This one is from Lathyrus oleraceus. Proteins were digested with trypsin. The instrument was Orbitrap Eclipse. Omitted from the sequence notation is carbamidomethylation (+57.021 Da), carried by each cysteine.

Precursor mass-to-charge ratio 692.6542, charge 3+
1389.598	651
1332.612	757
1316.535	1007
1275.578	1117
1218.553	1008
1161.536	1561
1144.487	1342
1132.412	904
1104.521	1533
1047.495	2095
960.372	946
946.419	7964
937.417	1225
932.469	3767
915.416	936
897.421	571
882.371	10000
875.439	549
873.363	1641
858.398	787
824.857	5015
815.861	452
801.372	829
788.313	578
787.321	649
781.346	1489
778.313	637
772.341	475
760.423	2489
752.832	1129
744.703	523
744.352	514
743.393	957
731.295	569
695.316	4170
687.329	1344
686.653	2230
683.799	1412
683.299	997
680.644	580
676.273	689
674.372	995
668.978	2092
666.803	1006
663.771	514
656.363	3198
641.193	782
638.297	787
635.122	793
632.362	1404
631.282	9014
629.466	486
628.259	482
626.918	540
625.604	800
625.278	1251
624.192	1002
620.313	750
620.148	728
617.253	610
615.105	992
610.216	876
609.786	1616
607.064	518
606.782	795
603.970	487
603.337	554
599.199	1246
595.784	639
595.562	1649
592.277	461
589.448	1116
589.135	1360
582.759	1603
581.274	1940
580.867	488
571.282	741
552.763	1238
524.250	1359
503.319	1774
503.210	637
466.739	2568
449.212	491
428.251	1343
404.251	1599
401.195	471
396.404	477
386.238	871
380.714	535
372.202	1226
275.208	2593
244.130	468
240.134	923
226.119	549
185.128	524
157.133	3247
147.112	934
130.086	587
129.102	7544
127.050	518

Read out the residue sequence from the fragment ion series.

The precursor at m/z 692.6542, charge 3+, has a neutral mass of 2074.941 Da.

The y series is read from the C-terminus and starts from water plus a proton (19.018):
y1 147.112: +128.094 = K
y2 275.208: +128.096 = K
y3 404.251: +129.043 = E
y4 503.319: +99.068 = V
y5 632.362: +129.043 = E
y6 760.423: +128.061 = Q
y7 875.439: +115.016 = D
y8 932.469: +57.030 = G
y9 1047.495: +115.026 = D
y10 1104.521: +57.026 = G
y11 1161.536: +57.015 = G
y12 1218.553: +57.017 = G
y13 1275.578: +57.025 = G
y14 1332.612: +57.034 = G
The last y ion falls 743.34 short of MH+, which corresponds to a gap of unknown composition

b series from the N-terminal end, starting value H+ (1.007):
b2 185.128: +184.121 = possibly A + L/I
b4 428.251: +243.123 = possibly D + K, or R + S
b? 687.329: +259.078 = a gap of unknown composition
b? 744.352: +57.023 = G
b? 801.372: +57.020 = G
b? 858.398: +57.026 = G
b? 915.416: +57.018 = G
b? 1144.487: +229.071 = possibly D + N
b? 1316.535: +172.048 = possibly D + G

These singly charged ions give only part of the sequence: {184.121}{243.123}{259.078}GGGGGGDGDQEVEKK.

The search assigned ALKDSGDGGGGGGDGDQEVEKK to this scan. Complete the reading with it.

The gap of 184.121 is AL, calculated 184.121.
The gap of 243.123 is KD, calculated 243.122.
The gap of 259.078 is SGD, calculated 259.080.
The peptide's calculated mass is 2074.940 Da.

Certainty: 99%
Fragment matches: 129.102 = y(1)-H2O, 130.086 = y(1)-NH3, 147.112 = y(1), 157.133 = a(2), 185.128 = b(2), 244.130 = int(KD), 275.208 = y(2), 372.202 = y(6)-NH3++, 380.714 = y(6)++, 386.238 = y(3)-H2O, 401.195 = b(9)++, 404.251 = y(3), 428.251 = b(4), 449.212 = b(11)-H2O++, 466.739 = y(8)++, 503.319 = y(4), 524.250 = y(9)++, 552.763 = y(10)++, 581.274 = y(11)++, 609.786 = y(12)++, 631.282 = y(20)+++, 632.362 = y(5), 638.297 = y(13)++, 666.803 = y(14)++, 668.978 = y(21)+++, 686.653 = precursor-H2O+++, 687.329 = b(7), 695.316 = y(15)++, 743.393 = y(6)-NH3, 744.352 = b(8), 752.832 = y(16)++, 760.423 = y(6), 772.341 = y(17)-H2O++, 778.313 = b(18)-H2O++, 781.346 = y(17)++, 787.321 = b(18)++, 801.372 = b(9), 815.861 = y(18)-H2O++, 824.857 = y(18)++, 858.398 = b(10), 873.363 = y(19)-H2O++, 875.439 = y(7), 882.371 = y(19)++, 915.416 = b(11), 932.469 = y(8), 937.417 = y(20)-H2O++, 946.419 = y(20)++, 1047.495 = y(9), 1104.521 = y(10), 1144.487 = b(14), 1161.536 = y(11), 1218.553 = y(12), 1275.578 = y(13), 1316.535 = b(16), 1332.612 = y(14)